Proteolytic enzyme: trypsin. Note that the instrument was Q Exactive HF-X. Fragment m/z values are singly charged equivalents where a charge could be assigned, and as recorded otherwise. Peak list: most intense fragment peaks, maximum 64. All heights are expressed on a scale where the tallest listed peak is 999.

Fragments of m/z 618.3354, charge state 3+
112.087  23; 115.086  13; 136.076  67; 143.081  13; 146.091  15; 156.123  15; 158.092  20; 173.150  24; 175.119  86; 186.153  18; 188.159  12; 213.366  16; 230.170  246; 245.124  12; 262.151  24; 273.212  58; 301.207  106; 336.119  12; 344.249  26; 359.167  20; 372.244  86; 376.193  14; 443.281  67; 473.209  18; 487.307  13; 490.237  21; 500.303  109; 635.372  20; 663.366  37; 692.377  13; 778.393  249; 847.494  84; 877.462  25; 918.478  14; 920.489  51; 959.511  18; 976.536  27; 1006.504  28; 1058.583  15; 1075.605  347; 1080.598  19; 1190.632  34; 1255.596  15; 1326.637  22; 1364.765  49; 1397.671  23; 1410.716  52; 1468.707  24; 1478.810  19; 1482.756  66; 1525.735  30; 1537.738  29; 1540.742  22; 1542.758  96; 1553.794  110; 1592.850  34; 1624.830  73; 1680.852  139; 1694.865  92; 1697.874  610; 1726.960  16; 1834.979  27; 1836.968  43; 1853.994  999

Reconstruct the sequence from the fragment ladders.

The precursor's neutral mass is 1851.984 Da, given m/z 618.3354 and charge 3+.

y ions: C-terminus first, starting mass water plus a proton (19.018):
y1 175.119: +156.101 = R
y2 262.151: +87.032 = S
y3 376.193: +114.042 = N
y4 490.237: +114.044 = N
y5 847.494: +357.257 = K(+229.16)
y6 976.536: +129.042 = E
y7 1075.605: +99.069 = V
y8 1190.632: +115.027 = D
y10 1410.716: +220.084 = a gap, perhaps G + Y
From the end of the y ladder to the whole peptide (MH+): 442.28 = a gap, perhaps G + R, or N + V, after taking off the terminal +229.16

b-ion series, N-terminus onward, starting at 1.007 (a proton):
b1 301.207: +300.200 = A with the terminal +229.16
b2 372.244: +71.037 = A
b3 443.281: +71.037 = A
b4 500.303: +57.022 = G
b5 663.366: +163.063 = Y
b6 778.393: +115.027 = D
b7 877.462: +99.069 = V
b8 1006.504: +129.042 = E

Assigned peptide (+229.16)-AAAGYDVEK(+229.16)NNSR, theoretical mass 1851.984 Da.

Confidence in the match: 99%
Fragment annotation: 175.119 -> y1, 262.151 -> y2, 376.193 -> y3, 490.237 -> y4, 847.494 -> y5, 976.536 -> y6, 1075.605 -> y7, 1190.632 -> y8, 1410.716 -> y10, 301.207 -> b1, 372.244 -> b2, 443.281 -> b3, 500.303 -> b4, 663.366 -> b5, 778.393 -> b6, 877.462 -> b7, 1006.504 -> b8, 158.092 -> y1-NH3, 245.124 -> y2-NH3, 359.167 -> y3-NH3, 473.209 -> y4-NH3, 959.511 -> y6-NH3, 1058.583 -> y7-NH3, 273.212 -> a1, 344.249 -> a2, 635.372 -> a5, 336.119 -> internal GYD, 112.087 -> immonium R-NH3, 136.076 -> immonium Y, 230.170 -> intact tag